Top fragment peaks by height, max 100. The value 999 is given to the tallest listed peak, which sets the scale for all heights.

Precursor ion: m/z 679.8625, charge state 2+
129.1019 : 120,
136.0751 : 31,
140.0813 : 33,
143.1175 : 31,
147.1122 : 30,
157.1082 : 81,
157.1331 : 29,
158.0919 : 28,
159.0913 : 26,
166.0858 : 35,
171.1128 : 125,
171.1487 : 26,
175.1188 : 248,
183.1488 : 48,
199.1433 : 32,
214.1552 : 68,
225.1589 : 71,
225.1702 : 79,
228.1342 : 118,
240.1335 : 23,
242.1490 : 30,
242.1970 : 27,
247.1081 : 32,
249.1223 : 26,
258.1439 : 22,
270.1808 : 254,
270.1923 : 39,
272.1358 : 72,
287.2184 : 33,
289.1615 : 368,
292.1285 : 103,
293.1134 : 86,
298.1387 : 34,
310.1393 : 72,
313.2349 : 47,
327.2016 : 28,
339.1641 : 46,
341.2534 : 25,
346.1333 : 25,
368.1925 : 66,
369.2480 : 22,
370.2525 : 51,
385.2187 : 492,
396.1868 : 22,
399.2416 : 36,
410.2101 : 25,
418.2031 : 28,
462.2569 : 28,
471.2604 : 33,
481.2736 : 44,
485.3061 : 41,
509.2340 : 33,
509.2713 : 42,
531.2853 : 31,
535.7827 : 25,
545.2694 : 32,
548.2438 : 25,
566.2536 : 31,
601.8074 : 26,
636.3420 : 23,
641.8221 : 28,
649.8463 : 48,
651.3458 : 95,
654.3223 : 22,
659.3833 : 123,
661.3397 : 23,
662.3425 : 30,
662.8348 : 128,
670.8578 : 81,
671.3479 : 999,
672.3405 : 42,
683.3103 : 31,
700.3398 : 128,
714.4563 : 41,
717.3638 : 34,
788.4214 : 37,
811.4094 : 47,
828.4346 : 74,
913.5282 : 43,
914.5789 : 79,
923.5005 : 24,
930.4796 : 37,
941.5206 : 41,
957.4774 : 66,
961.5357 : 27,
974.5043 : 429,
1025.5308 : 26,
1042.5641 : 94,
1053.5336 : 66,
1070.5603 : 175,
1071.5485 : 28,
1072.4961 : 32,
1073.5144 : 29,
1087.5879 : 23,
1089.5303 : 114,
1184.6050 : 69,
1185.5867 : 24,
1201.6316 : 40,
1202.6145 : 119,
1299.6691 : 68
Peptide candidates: {"RIDWEKLENR": "99%"}
Molecular formula: C59H95N19O18
Calculated mass: 1357.7102 Da
Mass error: +0.1 ppm
Share of listed intensity explained: 61%
Source protein: Protein kinase C alpha type (PRKCA, P17252)
Location: 599-608
Observed mass: 1357.710 Da
Annotated peaks:
671.3479  prec-17^2
385.2187  b3
974.5043  y7
289.1615  y2
175.1188  y1
1070.5603  b8
700.3398  b5
659.3833  y5
1202.6145  y9
1089.5303  y8
1042.5641  a8
670.8578  prec-18^2
157.1082  y1-18
828.4346  b6
272.1358  y2-17
1184.6050  b9
957.4774  y7-17
1053.5336  b8-17
368.1925  b3-17
811.4094  b6-17
913.5282  a7
672.3405  a5
941.5206  b7
270.1923  b2
788.4214  y6
471.2604  b7^2
1072.4961  y8-17
545.2694  y8^2
683.3103  b5-17
531.2853  y4
418.2031  y3
158.0919  y1-17
462.2569  b7-18^2
242.1970  a2
601.8074  y9^2
159.0913  imm. W
535.7827  b8^2
1185.5867  y9-17
923.5005  b7-18
240.1335  internal-EK-18
258.1439  internal-EK

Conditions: The sample is from Homo sapiens. Recorded for this sample: clinical group: histologically normal; time: fetal; material: testis; extract: basic reversed-phase peptide fractionation; method: basic reversed-phase fractionation, LTQ Orbitrap Elite; fraction: 22. The protease used was trypsin. Fragmented using HCD.